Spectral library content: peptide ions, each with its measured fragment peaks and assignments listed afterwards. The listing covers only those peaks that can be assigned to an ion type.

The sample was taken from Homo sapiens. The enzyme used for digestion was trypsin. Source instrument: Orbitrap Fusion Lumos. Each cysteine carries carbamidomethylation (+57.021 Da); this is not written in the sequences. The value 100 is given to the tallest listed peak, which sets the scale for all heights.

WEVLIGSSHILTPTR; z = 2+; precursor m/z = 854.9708
#1 1068.576 | 100 "y10+"
#2 316.128 | 61 "b2+"
#3 1181.659 | 49 "y11+"
#4 415.197 | 41 "b3+"
#5 1294.743 | 24 "y12+"
#6 159.091 | 15 "imm W"
#7 1011.555 | 14 "y9+"
#8 373.219 | 14 "y3+"
#9 587.350 | 13 "y5+"
#10 474.267 | 13 "y4+"
#11 528.281 | 13 "b4+"
#12 1393.808 | 13 "y13+"
#13 837.490 | 12 "y7+"
#14 288.133 | 11 "a2+"
#15 924.523 | 9 "y8+"
#16 700.431 | 8 "y6+"
#17 591.337 | 8 "y11++"
#18 175.118 | 7 "y1+"
#19 697.404 | 7 "y13++"
#20 846.464 | 6 "precursor-NH3++"
#21 342.202 | 5 "internal-EVL"
#22 648.378 | 5 "y12++ isotope"
#23 647.877 | 5 "y12++"
#24 535.289 | 4 "y10++ isotope"
#25 534.788 | 3 "y10++"
#26 213.159 | 3 "internal-VL"
#27 1050.565 | 3 "y10-H2O+"
#28 761.931 | 3 "y14++"
#29 500.287 | 3 "a4+"
#30 1009.500 | 3 "b9+"
#31 185.163 | 3 "internal-VL-CO"
How sure: firm, 99%